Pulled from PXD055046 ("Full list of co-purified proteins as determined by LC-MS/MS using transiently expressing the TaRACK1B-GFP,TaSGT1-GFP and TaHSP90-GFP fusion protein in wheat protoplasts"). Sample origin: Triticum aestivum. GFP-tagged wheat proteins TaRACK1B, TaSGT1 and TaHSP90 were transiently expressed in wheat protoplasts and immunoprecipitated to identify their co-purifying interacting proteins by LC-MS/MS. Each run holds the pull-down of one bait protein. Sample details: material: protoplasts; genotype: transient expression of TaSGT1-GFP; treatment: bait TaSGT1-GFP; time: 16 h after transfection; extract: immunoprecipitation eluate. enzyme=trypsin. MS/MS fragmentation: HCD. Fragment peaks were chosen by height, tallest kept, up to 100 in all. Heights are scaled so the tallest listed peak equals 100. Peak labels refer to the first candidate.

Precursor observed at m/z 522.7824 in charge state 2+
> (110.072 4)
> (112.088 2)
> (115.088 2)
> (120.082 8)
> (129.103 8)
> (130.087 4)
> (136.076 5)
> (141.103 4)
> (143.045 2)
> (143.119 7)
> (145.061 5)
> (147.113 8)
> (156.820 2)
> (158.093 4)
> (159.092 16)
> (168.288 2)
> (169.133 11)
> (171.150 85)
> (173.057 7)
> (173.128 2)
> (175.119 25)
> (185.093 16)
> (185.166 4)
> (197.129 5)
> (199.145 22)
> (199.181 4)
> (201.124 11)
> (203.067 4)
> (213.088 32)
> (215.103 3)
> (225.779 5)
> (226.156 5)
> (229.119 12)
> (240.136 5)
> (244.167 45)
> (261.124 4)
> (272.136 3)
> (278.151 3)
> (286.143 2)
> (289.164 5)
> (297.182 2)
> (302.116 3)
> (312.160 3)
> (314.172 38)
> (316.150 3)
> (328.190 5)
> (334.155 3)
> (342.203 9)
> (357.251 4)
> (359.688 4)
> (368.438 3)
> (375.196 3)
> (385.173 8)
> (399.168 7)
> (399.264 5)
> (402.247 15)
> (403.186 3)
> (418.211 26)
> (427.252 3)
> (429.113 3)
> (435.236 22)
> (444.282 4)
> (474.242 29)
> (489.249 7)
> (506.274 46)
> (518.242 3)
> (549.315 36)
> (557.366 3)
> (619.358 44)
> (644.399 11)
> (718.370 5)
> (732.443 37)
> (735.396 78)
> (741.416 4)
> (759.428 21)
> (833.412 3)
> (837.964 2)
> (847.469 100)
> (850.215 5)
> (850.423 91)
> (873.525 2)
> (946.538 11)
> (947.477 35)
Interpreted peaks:
| m/z | ion |
|---|---|
| 244.167 | y_2 |
| 759.428 | y_7 |
| 644.399 | y_6 |
| 129.103 | y_1-H2O |
| 147.113 | y_1 |
| 173.057 | b_2 |
| 226.156 | y_2-H2O |
| 145.061 | a_2 |
| 130.087 | y_1-NH3 |
| 444.282 | y_4 |
| 357.251 | y_3 |
| 741.416 | y_7-H2O |
| 557.366 | y_5 |
| 427.252 | y_4-NH3 |
| 286.143 | b_3 |
Assignment: DGLDSLSLPK
Estimated confidence: 0.90
Formula: C45H77N11O17; Calculated monoisotopic mass: 1043.5499 Da; Matched intensity: 12%; Bond coverage: 8 of 9; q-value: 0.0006; Neutral mass: 1043.550 Da; Order not fixed by the main ion series: D1-G2
Probable second peptide in the scan: VVDLLAPYR [z=2] - y_1 175.119, b_2 199.145, b_3 314.172, y_3 435.236, y_4 506.274, y_5 619.358, y_6 732.443, y_7 847.469, y_8 946.538